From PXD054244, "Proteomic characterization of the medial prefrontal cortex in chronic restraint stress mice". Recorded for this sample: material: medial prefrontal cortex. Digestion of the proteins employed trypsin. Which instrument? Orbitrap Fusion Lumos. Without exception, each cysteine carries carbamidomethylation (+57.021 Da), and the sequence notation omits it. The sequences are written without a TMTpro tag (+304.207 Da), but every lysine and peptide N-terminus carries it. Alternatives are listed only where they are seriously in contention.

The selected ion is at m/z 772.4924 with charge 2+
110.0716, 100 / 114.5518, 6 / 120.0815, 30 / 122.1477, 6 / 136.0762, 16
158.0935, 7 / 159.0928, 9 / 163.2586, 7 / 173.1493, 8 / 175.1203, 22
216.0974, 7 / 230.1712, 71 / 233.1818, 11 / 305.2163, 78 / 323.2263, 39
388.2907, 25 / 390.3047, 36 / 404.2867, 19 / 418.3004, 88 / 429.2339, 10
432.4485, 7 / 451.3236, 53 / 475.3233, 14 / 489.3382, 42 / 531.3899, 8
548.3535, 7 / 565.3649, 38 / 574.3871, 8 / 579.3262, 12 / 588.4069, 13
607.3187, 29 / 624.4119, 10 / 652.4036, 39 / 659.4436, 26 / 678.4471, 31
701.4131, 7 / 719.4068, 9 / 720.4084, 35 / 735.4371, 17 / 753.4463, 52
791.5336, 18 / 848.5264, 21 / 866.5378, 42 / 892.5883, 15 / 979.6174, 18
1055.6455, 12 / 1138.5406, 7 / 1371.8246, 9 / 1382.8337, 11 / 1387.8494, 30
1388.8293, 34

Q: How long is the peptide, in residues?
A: It contains 8 residues.

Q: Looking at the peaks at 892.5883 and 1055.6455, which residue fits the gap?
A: The match is tyrosine (Y): gap 163.0572, residue mass 163.0633.

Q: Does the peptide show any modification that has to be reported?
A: No, none to report.

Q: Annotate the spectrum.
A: 136.0762 [Imm-Y]; 305.2163 [whole tag]; 390.3047 [a1]; 418.3004 [b1]; 451.3236 [y1]; 489.3382 [b2]; 565.3649 [y2]; 624.4119 [a3]; 652.4036 [b3]; 678.4471 [y3]; 735.4371 [b4-18]; 753.4463 [b4]; 791.5336 [y4]; 848.5264 [b5-18]; 866.5378 [b5]; 892.5883 [y5]; 979.6174 [b6]; 1055.6455 [y6]

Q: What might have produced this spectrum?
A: LAYTLLNK
Conf.: 0.99

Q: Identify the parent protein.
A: Disco-interacting protein 2 homolog A (Dip2a, Q8BWT5), residues 329 to 336; the same sequence is also encoded elsewhere (other genes: 1).

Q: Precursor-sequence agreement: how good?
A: m/z calculated: 772.4888. Resulting error: +4.7 ppm.